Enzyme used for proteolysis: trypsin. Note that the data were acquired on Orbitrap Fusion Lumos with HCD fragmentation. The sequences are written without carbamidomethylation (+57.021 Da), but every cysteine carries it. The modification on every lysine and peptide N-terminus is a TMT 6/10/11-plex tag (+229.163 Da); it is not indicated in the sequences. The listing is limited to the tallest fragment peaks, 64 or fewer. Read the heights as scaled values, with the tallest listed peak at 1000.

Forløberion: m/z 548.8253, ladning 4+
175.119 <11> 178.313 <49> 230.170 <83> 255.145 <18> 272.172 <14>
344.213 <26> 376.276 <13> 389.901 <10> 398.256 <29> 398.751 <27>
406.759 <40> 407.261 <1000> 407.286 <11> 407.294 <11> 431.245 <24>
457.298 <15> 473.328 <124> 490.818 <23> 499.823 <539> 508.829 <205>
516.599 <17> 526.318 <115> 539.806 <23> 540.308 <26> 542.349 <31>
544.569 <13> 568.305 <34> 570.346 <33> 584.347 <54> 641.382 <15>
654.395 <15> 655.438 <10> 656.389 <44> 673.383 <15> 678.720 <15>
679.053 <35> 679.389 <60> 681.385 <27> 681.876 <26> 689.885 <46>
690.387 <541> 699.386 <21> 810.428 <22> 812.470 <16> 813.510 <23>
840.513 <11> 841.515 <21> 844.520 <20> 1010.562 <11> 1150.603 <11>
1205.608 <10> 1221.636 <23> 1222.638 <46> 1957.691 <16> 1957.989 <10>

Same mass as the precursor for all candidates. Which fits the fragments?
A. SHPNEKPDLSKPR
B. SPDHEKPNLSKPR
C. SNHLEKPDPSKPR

Answer: C (SNHLEKPDPSKPR). b and y ions with a match: 3 for A, 3 for B and 11 for C.

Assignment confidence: near certain
Annotation:
- y1+, 175.119
- y2+, 272.172
- y5+, 813.510
- y5++, 407.261
- b2+, 431.245
- b3+, 568.305
- b4+, 681.385
- b5+, 810.428
- b6++, 584.347
- b6+++, 389.901
- b8++, 690.387
- y2-NH3+, 255.145
- y5-H2O++, 398.256
- y5-NH3++, 398.751
- b8-NH3++, 681.876
- a3+, 540.308
- parent-NH3++++, 544.569
- PSK internal, 542.349
- KPD internal, 570.346
- EKPD internal, 699.386
- tag ion, 230.170